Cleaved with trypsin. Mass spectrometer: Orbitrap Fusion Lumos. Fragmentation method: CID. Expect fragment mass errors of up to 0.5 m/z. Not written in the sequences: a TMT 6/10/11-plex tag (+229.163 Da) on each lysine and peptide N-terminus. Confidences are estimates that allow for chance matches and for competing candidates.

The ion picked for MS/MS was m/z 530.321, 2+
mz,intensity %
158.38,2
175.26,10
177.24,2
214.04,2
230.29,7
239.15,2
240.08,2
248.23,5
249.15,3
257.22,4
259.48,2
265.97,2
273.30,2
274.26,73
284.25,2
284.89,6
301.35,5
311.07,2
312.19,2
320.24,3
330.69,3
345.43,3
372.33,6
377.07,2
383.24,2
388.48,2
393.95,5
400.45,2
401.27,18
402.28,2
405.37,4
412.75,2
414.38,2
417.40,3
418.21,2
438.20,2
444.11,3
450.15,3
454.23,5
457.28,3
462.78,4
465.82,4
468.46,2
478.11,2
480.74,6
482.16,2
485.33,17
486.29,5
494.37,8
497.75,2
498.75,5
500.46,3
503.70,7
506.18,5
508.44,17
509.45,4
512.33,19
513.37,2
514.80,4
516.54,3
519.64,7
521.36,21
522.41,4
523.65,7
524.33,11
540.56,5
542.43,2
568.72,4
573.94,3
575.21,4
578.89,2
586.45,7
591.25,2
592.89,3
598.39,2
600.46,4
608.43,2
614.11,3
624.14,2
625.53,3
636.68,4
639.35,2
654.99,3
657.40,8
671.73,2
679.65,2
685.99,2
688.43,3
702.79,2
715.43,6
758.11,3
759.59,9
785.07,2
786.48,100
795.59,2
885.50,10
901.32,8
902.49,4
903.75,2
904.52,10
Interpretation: AAITAEVR
Estimated probability: 0.99
Runners-up: n/a
Mods: only the fixed ones
Elemental formula: C43[13C]4H83N12[15N]O14
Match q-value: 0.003
Stretches of unproven order: none
Annotation:
m/z 175.26: y1
m/z 257.22: y2-NH3
m/z 273.30: a1
m/z 274.26: y2
m/z 301.35: b1
m/z 372.33: b2
m/z 485.33: b3
m/z 486.29: b3 13C
m/z 521.36: p-H2O²⁺
m/z 586.45: b4
m/z 657.40: b5
m/z 688.43: y6
m/z 759.59: y7
m/z 786.48: b6
m/z 885.50: b7